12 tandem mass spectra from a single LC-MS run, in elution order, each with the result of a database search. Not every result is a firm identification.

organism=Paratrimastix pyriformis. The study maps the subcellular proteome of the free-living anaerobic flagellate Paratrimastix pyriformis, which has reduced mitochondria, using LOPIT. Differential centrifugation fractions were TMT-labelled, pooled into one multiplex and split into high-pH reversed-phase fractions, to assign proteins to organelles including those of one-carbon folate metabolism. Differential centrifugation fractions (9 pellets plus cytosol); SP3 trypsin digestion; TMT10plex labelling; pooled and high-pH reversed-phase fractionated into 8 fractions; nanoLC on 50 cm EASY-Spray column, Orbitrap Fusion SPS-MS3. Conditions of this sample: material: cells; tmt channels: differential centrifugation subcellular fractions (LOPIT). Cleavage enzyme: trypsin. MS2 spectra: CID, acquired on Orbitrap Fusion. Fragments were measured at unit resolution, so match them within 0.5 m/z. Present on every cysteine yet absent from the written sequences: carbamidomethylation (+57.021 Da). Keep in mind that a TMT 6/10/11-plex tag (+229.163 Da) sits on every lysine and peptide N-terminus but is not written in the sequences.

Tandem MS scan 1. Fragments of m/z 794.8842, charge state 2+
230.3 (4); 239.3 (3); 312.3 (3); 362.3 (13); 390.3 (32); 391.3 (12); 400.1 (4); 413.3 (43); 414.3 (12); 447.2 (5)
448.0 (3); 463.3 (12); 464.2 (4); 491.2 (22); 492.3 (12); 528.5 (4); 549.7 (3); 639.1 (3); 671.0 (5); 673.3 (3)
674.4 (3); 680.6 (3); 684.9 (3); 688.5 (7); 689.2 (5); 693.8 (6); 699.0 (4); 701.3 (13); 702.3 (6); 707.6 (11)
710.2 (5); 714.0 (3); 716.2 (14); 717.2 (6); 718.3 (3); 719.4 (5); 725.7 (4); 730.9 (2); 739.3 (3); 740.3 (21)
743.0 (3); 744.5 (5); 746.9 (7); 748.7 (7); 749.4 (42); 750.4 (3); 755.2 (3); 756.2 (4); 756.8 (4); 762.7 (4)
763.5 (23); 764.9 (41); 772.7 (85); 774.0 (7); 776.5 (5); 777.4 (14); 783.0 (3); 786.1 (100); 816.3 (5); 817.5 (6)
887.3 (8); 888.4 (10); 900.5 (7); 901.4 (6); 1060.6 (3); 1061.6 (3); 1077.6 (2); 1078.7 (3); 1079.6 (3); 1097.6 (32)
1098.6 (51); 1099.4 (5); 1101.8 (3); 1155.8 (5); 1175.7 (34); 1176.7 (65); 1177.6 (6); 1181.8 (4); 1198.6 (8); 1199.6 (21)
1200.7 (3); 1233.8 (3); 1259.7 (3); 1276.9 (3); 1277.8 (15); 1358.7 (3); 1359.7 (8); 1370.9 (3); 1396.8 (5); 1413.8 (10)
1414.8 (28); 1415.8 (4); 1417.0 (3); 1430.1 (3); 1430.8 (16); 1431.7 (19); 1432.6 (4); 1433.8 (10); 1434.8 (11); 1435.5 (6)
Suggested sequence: CTPLAQCDTHR picked at isotope +1 99%
Chemical formula: C61[13C]4H107N20[15N]O21S2
Measured neutral mass: 1587.754 Da (M+1 peak)
Peaks accounted for:
* 772.7 = b5
* 413.3 = y3
* 1175.7 = b8
* 390.3 = b1
* 1097.6 = y9
* 491.2 = b2
* 701.3 = b4
* 362.3 = a1
* 463.3 = a2
* 414.3 = y3 13C
* 391.3 = b1 13C
* 707.6 = b10++
* 1413.8 = b10
* 887.3 = y7
* 1198.6 = y10
* 688.5 = y5
* 900.5 = b6
* 702.3 = b4 13C
* 816.3 = y6
* 1396.8 = b10-NH3
* 528.5 = y4
* 1079.6 = y9-H2O
* 1060.6 = b7
* 312.3 = y2
* 1259.7 = b9-NH3

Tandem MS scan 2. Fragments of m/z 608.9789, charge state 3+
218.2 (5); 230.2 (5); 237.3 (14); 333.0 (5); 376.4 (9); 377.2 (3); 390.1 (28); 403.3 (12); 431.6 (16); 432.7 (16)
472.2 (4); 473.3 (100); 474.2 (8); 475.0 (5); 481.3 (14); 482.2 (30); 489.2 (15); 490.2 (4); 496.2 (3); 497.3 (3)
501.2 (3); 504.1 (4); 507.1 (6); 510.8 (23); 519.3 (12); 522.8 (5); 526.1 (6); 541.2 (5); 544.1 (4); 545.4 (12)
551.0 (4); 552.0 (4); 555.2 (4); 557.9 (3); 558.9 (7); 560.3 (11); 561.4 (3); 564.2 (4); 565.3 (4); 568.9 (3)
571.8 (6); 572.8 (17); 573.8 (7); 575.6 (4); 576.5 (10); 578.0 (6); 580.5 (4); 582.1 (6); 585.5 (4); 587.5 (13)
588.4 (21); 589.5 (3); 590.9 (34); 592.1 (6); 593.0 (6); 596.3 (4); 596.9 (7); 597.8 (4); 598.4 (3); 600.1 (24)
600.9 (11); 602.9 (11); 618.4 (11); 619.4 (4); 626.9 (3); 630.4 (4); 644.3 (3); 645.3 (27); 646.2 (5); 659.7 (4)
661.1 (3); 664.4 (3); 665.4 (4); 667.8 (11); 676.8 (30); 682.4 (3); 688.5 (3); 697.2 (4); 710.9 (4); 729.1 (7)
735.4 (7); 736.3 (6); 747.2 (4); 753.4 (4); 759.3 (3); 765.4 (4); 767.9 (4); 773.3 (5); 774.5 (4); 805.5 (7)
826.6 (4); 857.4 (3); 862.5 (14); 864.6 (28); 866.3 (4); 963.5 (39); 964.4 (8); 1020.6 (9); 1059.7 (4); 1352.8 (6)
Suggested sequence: GEATFQ(deam)VGCGDPK 60% or anything else 40%
Measured neutral mass: 1823.915 Da
Peaks accounted for:
* 473.3 = y2
* 963.5 = b7
* 590.9 = b9++
* 676.8 = b11++
* 482.2 = b7++
* 864.6 = b6
* 645.3 = y4
* 510.8 = b8++
* 588.4 = y3 or b4
* 431.6 = y6++
* 481.3 = y7++
* 862.5 = y6
* 237.3 = y2++
* 403.3 = y5++
* 667.8 = b11-H2O++
* 1020.6 = b8
* 376.4 = y1
* 474.2 = y2 13C
* 964.4 = b7 13C
* 735.4 = b5
* 805.5 = y5
* 646.2 = y4 13C
* 377.2 = y1 13C

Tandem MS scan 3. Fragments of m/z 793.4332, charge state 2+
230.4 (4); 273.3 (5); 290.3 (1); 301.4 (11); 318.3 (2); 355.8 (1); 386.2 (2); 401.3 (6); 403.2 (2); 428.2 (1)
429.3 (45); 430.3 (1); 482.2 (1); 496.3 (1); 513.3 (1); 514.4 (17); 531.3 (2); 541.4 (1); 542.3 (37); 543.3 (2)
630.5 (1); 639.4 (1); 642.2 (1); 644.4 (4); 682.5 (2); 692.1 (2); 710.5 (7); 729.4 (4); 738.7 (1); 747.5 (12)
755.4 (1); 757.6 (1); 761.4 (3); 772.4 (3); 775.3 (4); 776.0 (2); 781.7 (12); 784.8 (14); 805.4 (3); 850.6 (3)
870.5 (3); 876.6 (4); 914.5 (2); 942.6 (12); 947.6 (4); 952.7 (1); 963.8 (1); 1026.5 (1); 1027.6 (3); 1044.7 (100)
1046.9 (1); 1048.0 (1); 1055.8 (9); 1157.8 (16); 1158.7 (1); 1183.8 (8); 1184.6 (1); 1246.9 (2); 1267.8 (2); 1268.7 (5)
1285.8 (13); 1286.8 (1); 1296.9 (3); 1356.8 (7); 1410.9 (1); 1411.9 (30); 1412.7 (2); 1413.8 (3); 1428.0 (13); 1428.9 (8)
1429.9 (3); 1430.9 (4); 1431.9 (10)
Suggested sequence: unassigned
Measured neutral mass: 1584.852 Da

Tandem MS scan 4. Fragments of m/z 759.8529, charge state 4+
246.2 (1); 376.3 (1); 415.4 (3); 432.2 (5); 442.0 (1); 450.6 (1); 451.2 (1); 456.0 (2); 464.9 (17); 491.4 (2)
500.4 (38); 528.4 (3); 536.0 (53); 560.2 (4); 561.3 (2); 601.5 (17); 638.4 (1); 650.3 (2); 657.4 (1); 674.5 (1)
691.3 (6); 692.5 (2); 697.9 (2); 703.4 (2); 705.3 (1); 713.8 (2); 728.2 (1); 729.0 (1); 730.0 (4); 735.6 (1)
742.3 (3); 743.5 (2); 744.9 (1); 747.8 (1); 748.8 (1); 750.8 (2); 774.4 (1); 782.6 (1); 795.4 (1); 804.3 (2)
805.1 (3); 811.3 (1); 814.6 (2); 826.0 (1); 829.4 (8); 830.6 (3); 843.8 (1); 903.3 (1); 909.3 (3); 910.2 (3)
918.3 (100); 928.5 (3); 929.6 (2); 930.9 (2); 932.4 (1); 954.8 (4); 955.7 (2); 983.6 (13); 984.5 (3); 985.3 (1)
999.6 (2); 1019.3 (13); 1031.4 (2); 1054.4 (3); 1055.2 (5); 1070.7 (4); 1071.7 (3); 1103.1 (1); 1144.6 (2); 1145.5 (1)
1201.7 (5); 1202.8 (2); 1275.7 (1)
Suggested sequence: QAVEDGVAAMPEGCTNDEQLMQWAR picked at isotope +1 95%
Chemical formula: C123[13C]4H200N35[15N]O44S3
Measured neutral mass: 3035.382 Da (M+1 peak)
Peaks accounted for:
* 918.3 = y15++
* 536.0 = b9++
* 500.4 = a3
* 464.9 = b7++
* 601.5 = b10++
* 1019.3 = y17++
* 983.6 = y16++
* 829.4 = b6
* 691.3 = y5
* 432.2 = y3
* 1201.7 = b10
* 1070.7 = b9
* 560.2 = y4
* 528.4 = b3
* 805.1 = y13++
* 830.6 = b6 13C
* 928.5 = b7
* 1054.4 = y18++
* 1071.7 = b9 13C
* 1202.8 = b10 13C
* 929.6 = b7 13C
* 999.6 = b8
* 561.3 = y4 13C

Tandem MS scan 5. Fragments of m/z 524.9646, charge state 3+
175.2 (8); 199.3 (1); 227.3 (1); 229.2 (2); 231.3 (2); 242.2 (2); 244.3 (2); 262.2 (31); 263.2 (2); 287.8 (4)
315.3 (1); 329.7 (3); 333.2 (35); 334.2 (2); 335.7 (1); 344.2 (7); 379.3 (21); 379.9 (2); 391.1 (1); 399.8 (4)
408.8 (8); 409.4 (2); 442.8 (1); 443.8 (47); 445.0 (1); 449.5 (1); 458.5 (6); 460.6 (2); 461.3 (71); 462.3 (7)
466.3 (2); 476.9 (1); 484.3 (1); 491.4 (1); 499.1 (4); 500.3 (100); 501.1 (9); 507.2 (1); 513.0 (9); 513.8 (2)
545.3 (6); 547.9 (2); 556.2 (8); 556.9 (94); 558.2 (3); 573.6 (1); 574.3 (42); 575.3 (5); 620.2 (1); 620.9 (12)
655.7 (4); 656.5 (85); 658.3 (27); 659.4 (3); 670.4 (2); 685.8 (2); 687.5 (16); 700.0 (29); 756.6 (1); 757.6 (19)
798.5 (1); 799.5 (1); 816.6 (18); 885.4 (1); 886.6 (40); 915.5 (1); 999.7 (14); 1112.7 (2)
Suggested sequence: DAELVQ(deam)LLQASR 99%
Chemical formula: C65[13C]4H118N17[15N]O23
Error: -0.1 ppm
Measured neutral mass: 1571.872 Da
Peaks accounted for:
* 500.3 = b7++
* 556.9 = b8++
* 656.5 = b10++
* 461.3 = y4
* 443.8 = b6++
* 574.3 = y5
* 886.6 = b6
* 333.2 = y3
* 262.2 = y2
* 700.0 = b11++
* 658.3 = b4
* 379.3 = b5++
* 757.6 = b5
* 816.6 = y7
* 687.5 = y6
* 999.7 = b7
* 620.9 = b9++
* 408.8 = y7++
* 175.2 = y1
* 462.3 = y4 13C
* 344.2 = y6++
* 458.5 = y8++
* 545.3 = b3
* 575.3 = y5 13C
* 287.8 = y5++
* 399.8 = y7-H2O++
* 659.4 = b4 13C
* 244.3 = y2-H2O

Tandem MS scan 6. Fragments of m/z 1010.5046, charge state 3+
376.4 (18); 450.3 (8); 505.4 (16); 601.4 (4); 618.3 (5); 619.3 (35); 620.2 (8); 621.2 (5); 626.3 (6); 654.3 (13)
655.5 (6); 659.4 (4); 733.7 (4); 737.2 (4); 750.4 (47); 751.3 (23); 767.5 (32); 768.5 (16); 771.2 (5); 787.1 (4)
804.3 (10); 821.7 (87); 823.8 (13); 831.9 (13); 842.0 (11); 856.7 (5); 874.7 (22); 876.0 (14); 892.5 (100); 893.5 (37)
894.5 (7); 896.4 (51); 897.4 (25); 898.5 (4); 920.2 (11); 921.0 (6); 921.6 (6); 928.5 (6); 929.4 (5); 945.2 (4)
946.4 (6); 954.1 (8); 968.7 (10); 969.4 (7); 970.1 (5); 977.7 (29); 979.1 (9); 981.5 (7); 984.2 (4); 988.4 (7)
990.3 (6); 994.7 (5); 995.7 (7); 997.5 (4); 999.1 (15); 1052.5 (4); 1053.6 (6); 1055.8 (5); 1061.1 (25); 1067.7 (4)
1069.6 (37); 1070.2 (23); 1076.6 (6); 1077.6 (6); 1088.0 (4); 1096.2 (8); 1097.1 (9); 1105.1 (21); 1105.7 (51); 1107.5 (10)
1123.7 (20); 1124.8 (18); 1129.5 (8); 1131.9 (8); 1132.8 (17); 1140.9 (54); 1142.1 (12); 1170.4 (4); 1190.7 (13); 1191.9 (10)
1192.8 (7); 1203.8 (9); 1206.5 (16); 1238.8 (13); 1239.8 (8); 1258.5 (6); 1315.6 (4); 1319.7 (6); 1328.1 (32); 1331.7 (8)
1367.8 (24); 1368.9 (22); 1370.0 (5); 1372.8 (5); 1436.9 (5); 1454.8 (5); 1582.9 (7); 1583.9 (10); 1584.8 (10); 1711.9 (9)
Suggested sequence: GYGFIELNDESQQ(deam)QNAIAAMNEK 40% or GYGFIELNDESQ(deam)QQNAIAAMNEK 30% or GYGFIELNDESQQQ(deam)NAIAAMNEK 20% or GYGFIELNDESQQQN(deam)AIAAMNEK 5%
Measured neutral mass: 3028.492 Da
Peaks accounted for (top candidate):
* 892.5 = y6
* 821.7 = y5
* 1140.9 = b19++
* 896.4 = b6 or y14++
* 750.4 = y4
* 1069.6 = b17++
* 893.5 = y6 13C
* 619.3 = y3
* 767.5 = b5
* 1328.1 = b22++
* 977.7 = b15++
* 1367.8 = b10
* 751.3 = y4 13C
* 1368.9 = b10 13C
* 1105.1 = b18++
* 1123.7 = b8
* 376.4 = y1
* 1206.5 = b20++
* 768.5 = b5 13C
* 505.4 = y2
* 1238.8 = b9
* 1190.7 = y9
* 831.9 = y13++
* 654.3 = b4
* 968.7 = b15-H2O++
* 1711.9 = b13
* 1096.2 = b18-H2O++
* 954.1 = y15++
* 1131.9 = y18++ or b19-H2O++
* 620.2 = y3 13C
* 1239.8 = b9 13C
* 450.3 = b2
* 1582.9 = b12
* 655.5 = b4 13C
* 1076.6 = y8
* 1454.8 = b11
* 856.7 = b13++
* 1067.7 = y17++
* 601.4 = y3-H2O

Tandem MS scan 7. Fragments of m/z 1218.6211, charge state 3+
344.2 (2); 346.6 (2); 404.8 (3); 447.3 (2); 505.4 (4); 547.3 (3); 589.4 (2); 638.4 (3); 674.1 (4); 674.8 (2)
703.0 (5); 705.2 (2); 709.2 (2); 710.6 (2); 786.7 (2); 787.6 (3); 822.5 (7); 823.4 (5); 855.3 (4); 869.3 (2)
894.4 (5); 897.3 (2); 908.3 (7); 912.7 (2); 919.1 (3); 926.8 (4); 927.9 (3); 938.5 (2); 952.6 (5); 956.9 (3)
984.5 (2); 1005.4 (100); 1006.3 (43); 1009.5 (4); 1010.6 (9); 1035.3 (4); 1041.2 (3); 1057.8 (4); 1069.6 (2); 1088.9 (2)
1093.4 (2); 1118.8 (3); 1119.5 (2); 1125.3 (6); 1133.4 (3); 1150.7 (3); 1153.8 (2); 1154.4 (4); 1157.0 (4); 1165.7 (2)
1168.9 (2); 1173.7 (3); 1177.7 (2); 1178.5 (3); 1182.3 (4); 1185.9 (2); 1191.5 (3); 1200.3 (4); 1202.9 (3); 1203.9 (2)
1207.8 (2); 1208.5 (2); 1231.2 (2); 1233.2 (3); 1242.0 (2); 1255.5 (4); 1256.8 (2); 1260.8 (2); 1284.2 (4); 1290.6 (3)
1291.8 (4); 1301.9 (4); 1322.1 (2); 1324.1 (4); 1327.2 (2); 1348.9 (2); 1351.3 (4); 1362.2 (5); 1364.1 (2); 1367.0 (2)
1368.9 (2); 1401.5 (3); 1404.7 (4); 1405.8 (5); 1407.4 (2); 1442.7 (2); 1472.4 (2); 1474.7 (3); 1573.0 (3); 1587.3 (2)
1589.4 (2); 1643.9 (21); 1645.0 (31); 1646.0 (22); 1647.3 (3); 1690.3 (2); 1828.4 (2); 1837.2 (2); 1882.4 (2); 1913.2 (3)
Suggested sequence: YQNASTDPALGGPAAPPPPWLIQQGADAYTAQR picked at isotope +2 80% or anything else 20%
Measured neutral mass: 3652.841 Da (M+2 peak)
Peaks accounted for:
* 1005.4 = y18++
* 1643.9 = b15
* 894.4 = b6
* 952.6 = y9
* 1009.5 = b7
* 1404.7 = b12
* 1573.0 = b14
* 1290.6 = b10
* 638.4 = y5
* 1177.7 = b9
* 1589.4 = b29++
* 1208.5 = y11

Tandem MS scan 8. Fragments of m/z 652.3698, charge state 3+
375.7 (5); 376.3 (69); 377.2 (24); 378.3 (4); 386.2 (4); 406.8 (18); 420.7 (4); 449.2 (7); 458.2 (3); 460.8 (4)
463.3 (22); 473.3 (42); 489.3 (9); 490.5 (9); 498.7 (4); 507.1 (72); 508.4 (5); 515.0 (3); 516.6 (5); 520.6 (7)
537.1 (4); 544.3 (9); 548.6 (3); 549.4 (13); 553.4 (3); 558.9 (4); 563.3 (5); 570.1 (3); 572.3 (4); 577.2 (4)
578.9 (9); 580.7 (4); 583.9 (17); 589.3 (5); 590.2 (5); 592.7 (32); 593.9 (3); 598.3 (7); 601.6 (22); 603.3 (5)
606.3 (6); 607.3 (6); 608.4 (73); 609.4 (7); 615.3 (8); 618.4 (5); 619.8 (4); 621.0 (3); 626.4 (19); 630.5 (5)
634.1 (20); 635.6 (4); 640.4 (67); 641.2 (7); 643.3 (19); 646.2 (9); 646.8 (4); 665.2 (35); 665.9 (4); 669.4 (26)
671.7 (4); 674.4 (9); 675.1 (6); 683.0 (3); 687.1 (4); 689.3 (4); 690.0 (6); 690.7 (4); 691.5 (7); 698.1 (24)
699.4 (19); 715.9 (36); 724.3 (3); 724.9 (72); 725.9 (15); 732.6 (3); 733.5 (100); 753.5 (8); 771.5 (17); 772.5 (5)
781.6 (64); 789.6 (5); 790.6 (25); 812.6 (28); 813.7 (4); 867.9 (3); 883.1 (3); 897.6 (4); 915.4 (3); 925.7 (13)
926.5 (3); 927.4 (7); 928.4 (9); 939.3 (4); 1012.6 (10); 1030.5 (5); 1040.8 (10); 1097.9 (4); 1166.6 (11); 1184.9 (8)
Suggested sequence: LENILLN(deam)GSYTMK 99%
Chemical formula: C82[13C]8H149N17[15N]2O26S
Error: +1.3 ppm
Measured neutral mass: 1954.088 Da
Peaks accounted for:
* 608.4 = y3
* 724.9 = b11++
* 376.3 = y1
* 781.6 = b12-H2O++
* 715.9 = b11-H2O++
* 592.7 = b9++
* 812.6 = b5
* 790.6 = b12++
* 377.2 = y1 13C
* 463.3 = b6++
* 699.4 = b4
* 406.8 = b5++
* 771.5 = y4
* 583.9 = b9-H2O++
* 925.7 = b6
* 549.4 = b8++
* 489.3 = y2-H2O
* 674.4 = b10++
* 609.4 = y3 13C
* 1030.5 = y7
* 772.5 = y4 13C
* 572.3 = y8++
* 813.7 = b5 13C
* 926.5 = b6 13C

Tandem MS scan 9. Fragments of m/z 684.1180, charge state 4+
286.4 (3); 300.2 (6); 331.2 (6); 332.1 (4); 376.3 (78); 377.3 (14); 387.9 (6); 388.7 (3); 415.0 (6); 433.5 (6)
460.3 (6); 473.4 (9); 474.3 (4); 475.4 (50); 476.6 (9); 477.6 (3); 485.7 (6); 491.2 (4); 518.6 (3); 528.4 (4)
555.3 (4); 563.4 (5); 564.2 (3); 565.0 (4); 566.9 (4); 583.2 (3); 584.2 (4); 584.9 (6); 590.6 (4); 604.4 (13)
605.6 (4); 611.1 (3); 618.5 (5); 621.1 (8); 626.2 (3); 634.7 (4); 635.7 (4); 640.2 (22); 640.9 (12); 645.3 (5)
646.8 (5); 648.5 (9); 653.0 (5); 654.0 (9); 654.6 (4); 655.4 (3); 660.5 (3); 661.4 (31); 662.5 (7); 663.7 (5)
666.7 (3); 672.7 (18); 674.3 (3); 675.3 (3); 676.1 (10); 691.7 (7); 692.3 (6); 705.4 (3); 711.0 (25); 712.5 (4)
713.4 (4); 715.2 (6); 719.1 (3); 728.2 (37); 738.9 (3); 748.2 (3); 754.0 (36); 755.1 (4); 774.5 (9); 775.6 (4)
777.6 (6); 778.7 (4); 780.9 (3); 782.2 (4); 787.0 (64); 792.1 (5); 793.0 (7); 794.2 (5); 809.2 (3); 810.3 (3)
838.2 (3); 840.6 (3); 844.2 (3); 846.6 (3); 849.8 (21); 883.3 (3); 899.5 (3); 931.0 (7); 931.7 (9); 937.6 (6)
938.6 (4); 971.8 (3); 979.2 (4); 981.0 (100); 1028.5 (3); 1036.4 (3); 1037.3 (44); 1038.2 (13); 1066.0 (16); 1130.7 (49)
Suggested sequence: WFLTCVN(deam)QPEFHAVLGEVK 55% or WFLTCVNQ(deam)PEFHAVLGEVK 40%
Measured neutral mass: 2732.443 Da
Peaks accounted for (top candidate):
* 981.0 = b14++
* 376.3 = y1
* 475.4 = y2
* 1037.3 = b15++
* 728.2 = y11++
* 661.4 = y4
* 849.8 = y13++
* 1066.0 = b16++
* 377.3 = y1 13C
* 604.4 = y3
* 476.6 = y2 13C
* 774.5 = y5
* 662.5 = y4 13C
* 937.6 = b5
* 563.4 = b2
* 775.6 = y5 13C
* 938.6 = b5 13C

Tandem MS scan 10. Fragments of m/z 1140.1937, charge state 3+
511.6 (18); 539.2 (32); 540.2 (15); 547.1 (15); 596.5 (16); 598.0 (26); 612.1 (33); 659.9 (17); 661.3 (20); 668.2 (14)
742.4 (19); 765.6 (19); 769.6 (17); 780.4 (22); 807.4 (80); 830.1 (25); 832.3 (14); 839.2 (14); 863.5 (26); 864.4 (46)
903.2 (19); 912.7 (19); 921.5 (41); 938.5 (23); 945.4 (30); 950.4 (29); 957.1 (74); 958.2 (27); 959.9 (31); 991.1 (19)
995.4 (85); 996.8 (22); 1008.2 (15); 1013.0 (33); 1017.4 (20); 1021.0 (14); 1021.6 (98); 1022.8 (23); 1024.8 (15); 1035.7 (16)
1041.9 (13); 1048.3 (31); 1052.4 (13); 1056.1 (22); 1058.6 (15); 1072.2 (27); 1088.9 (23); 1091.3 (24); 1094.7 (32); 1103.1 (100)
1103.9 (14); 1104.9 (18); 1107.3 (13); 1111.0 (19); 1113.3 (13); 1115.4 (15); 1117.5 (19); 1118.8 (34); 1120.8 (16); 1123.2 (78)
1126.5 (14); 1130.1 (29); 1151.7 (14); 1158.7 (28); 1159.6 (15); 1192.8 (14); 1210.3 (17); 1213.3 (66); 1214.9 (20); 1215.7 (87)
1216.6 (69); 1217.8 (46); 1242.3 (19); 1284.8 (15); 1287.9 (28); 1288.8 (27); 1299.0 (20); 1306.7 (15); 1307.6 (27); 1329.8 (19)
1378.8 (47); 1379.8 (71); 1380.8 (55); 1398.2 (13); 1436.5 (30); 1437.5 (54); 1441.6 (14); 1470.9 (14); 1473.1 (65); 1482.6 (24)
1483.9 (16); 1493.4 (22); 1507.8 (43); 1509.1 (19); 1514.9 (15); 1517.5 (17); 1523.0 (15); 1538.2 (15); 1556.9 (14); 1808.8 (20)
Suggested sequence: DGHGPAWANSLFEDNAEYGYGMFLATAQ(deam)R 85% or anything else 15%
Chemical formula: C150[13C]4H217N38[15N]O48S
Error: +0.9 ppm
Measured neutral mass: 3417.559 Da
Peaks accounted for:
* 1021.6 = b8
* 1215.7 = y11
* 995.4 = y9
* 807.4 = y7
* 1216.6 = y11 13C
* 1378.8 = y12
* 864.4 = b14++
* 1507.8 = y13
* 612.1 = b10++
* 539.2 = b3
* 1436.5 = b24++
* 950.4 = b7
* 1158.7 = y10
* 1482.6 = b12
* 1022.8 = b8 13C
* 938.5 = y8
* 596.5 = b4
* 1523.0 = b26++
* 1159.6 = y10 13C
* 1306.7 = b22++
* 540.2 = b3 13C
* 1021.0 = b17++

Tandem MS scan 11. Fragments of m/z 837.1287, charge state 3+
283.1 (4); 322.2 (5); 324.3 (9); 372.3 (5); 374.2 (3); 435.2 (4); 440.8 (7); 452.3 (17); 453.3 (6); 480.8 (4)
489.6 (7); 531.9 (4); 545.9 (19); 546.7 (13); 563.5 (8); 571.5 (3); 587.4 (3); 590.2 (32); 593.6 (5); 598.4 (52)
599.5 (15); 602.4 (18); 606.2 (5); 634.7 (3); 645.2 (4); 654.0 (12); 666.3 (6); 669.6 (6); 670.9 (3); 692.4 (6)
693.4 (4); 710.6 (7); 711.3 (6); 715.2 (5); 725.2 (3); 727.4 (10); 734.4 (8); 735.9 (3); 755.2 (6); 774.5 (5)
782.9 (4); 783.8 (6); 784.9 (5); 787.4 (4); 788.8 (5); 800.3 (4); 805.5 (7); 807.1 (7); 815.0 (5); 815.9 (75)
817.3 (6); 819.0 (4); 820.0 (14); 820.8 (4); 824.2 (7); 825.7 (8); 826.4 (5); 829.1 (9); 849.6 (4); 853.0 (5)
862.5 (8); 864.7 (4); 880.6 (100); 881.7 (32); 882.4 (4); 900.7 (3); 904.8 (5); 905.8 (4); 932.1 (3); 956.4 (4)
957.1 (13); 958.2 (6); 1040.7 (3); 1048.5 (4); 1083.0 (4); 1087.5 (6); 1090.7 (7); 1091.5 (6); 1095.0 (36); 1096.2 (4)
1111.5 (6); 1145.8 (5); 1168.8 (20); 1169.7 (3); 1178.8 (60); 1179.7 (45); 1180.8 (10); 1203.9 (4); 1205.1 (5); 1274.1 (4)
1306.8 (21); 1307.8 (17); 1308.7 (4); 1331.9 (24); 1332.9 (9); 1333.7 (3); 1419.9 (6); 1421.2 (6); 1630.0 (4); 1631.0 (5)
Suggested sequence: AAPQ(deam)PGQPILQPFELEQLFR 85% or AAPQPGQ(deam)PILQPFELEQLFR 10%
Chemical formula: C114[13C]4H182N27[15N]O32
Error: +2.5 ppm
Measured neutral mass: 2508.364 Da
Peaks accounted for (top candidate):
* 880.6 = b7
* 815.9 = y13++
* 1178.8 = y9
* 598.4 = b4
* 1179.7 = y9 13C
* 1095.0 = b18++
* 590.2 = y9++
* 881.7 = b7 13C
* 1331.9 = b11
* 1306.8 = y10
* 545.9 = b9++
* 602.4 = b10++
* 1307.8 = y10 13C
* 599.5 = b4 13C
* 654.0 = y10++
* 1332.9 = b11 13C
* 563.5 = y4
* 862.5 = b7-H2O
* 1090.7 = b9
* 710.6 = y11++
* 805.5 = y6
* 692.4 = y5
* 1091.5 = b9 13C
* 1419.9 = y11
* 372.3 = b2
* 322.2 = y2
* 1631.0 = y13 13C
* 1203.9 = b10
* 1630.0 = y13

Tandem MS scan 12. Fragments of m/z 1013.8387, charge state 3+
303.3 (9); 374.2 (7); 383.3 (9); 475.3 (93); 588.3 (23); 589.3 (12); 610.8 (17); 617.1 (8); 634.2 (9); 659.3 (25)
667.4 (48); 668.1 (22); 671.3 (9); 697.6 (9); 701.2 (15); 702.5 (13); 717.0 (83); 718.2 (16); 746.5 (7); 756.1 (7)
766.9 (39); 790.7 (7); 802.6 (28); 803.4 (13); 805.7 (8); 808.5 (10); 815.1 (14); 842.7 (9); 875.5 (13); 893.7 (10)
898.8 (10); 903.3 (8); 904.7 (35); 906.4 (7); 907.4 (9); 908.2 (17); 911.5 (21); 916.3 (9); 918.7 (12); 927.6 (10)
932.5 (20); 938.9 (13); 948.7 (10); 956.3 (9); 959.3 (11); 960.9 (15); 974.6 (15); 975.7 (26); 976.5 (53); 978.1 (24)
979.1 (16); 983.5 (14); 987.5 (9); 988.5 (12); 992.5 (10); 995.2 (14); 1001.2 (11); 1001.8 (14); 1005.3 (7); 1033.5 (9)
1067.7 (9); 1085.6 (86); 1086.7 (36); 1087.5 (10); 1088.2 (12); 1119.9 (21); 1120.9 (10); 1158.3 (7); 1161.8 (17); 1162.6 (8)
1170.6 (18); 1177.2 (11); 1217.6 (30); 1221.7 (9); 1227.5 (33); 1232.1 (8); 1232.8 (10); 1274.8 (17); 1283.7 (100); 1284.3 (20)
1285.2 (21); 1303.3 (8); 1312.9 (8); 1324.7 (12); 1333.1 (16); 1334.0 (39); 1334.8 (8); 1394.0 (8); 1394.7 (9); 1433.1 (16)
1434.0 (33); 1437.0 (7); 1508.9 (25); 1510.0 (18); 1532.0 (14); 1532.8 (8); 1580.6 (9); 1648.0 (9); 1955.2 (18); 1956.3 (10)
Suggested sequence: no peptide assigned
Measured neutral mass: 3038.494 Da